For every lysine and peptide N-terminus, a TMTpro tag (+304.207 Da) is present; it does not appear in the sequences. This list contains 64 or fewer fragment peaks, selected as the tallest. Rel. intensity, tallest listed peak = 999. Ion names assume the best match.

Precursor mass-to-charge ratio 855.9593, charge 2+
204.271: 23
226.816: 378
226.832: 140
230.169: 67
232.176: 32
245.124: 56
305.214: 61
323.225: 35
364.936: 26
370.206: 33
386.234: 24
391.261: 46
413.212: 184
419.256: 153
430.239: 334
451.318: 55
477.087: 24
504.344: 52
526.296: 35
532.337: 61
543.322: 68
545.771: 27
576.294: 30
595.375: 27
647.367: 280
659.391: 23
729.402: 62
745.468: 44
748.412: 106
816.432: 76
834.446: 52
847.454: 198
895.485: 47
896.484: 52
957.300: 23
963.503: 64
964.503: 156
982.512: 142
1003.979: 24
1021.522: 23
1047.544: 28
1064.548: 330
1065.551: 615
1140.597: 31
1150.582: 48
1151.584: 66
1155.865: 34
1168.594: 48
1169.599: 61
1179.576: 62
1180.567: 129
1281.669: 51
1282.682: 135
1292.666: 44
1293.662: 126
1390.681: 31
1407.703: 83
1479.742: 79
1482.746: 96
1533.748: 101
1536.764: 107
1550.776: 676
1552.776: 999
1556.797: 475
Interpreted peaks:
m/z 245.124: y(2)-NH3
m/z 305.214: tag ion
m/z 391.261: a(1)
m/z 413.212: y(4)-NH3
m/z 419.256: b(1)
m/z 430.239: y(4)
m/z 504.344: a(2)
m/z 526.296: y(5)-NH3
m/z 532.337: b(2)
m/z 543.322: y(5)
m/z 647.367: b(3)
m/z 729.402: y(6)
m/z 748.412: b(4)
m/z 816.432: y(7)
m/z 895.485: b(5)
m/z 896.484: b(5) iso1
m/z 963.503: y(8)
m/z 964.503: b(6)-H2O
m/z 982.512: b(6)
m/z 1064.548: y(9)
m/z 1140.597: a(7)
m/z 1150.582: b(7)-H2O
m/z 1151.584: b(7)-H2O iso1
m/z 1168.594: b(7)
m/z 1169.599: b(7) iso1
m/z 1179.576: y(10)
m/z 1281.669: b(8)
m/z 1292.666: y(11)
Sequence: NLDTFSWLPASR [0.99]
Modifications: only the fixed ones
Molecular formula: C72[13C]7H120N18[15N]2O22
Calculated mass: 1709.9062 Da
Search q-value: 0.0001
Protein: FecR protein domain-containing protein (Bd2405, Q6MKI5)
Protein positions: 58-69
Species: Bdellovibrio bacteriovorus
Order not shown by the fragments: P9-R12

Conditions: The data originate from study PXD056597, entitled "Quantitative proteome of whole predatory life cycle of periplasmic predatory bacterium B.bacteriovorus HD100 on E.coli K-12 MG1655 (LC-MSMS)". The sample derives from Bdellovibrio bacteriovorus HD100. Digest: trypsin. Acquired on Orbitrap Fusion Lumos.